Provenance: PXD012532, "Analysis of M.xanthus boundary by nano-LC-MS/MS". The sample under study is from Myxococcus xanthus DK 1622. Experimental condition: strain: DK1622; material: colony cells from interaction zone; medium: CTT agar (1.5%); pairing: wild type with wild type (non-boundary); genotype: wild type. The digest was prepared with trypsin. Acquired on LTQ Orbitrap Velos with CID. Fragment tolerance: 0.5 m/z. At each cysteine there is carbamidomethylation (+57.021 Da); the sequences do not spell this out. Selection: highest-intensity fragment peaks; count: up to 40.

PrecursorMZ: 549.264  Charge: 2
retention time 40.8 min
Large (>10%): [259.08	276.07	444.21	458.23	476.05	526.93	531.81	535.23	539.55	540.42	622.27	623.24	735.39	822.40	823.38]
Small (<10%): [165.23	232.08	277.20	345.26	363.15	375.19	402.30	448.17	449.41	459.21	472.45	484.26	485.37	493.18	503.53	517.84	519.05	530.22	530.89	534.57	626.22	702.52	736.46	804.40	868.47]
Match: FQSLSSGSER (secure, 99%)
Formula: C45H72N14O18 | Calculated monoisotopic mass: 1096.5149 Da | Cleavages seen: 5 of 9 | Measured neutral mass: 1096.513 Da | Residues whose order the peaks leave open: F1-Q2, G7-R10
Annotation:
m/z 259.08: b2-NH3
m/z 276.07: b2
m/z 345.26: b3-H2O
m/z 363.15: b3
m/z 448.17: y4
m/z 458.23: b4-H2O
m/z 476.05: y9^2 or b4
m/z 535.23: y5
m/z 540.42: prec-H2O^2
m/z 622.27: y6
m/z 623.24: y6 isotope
m/z 735.39: y7
m/z 736.46: y7 isotope
m/z 804.40: y8-H2O
m/z 822.40: y8
m/z 823.38: y8 isotope